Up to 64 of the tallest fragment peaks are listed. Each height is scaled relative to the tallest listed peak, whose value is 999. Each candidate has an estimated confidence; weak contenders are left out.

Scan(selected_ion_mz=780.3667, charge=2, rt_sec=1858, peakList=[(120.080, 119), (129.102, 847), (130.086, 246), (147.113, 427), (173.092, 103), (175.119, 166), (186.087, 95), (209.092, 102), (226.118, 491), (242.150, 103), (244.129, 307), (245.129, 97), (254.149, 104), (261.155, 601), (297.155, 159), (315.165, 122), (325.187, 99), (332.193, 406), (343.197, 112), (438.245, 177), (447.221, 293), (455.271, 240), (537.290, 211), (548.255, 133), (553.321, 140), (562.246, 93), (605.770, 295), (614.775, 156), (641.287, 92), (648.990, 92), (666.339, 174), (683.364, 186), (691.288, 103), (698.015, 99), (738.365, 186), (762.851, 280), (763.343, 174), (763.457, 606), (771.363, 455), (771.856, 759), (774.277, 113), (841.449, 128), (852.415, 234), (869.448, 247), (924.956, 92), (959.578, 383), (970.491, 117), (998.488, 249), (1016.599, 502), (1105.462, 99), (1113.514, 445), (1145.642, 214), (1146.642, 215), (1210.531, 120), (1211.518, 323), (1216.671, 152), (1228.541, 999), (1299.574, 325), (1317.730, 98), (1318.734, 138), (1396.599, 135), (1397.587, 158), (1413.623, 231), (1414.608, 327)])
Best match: QGIRPMWEDDANK (confidence 99%)
Modifications: none
Mass error: -0.6 ppm
Explained intensity: 64%
Cleavages seen: 9 of 12
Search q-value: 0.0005
Neutral mass: 1558.719 Da
Explained peaks: [(1228.541, "b10"), (129.102, "y1-H2O"), (771.856, "precursor-NH3++"), (261.155, "y2"), (771.363, "precursor-H2O++"), (1113.514, "b9"), (147.113, "y1"), (332.193, "y3"), (1299.574, "b11"), (1211.518, "b10-NH3"), (244.129, "y2-NH3"), (605.770, "b10-H2O++"), (447.221, "y4"), (998.488, "b8"), (869.448, "b7"), (130.086, "y1-NH3"), (455.271, "b4"), (852.415, "b7-NH3"), (1413.623, "b12"), (683.364, "b6"), (438.245, "b4-NH3"), (666.339, "b6-NH3"), (614.775, "b10++"), (1396.599, "b12-NH3"), (548.255, "b9-H2O++"), (841.449, "a7"), (315.165, "y3-NH3"), (1210.531, "b10-H2O"), (970.491, "a8"), (774.277, "int. PMWEDD"), (691.288, "y6"), (1105.462, "y9"), (186.087, "b2"), (562.246, "y5"), (641.287, "b11-H2O++")]

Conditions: The peptides result from digestion with trypsin. These spectra were measured on Orbitrap Fusion.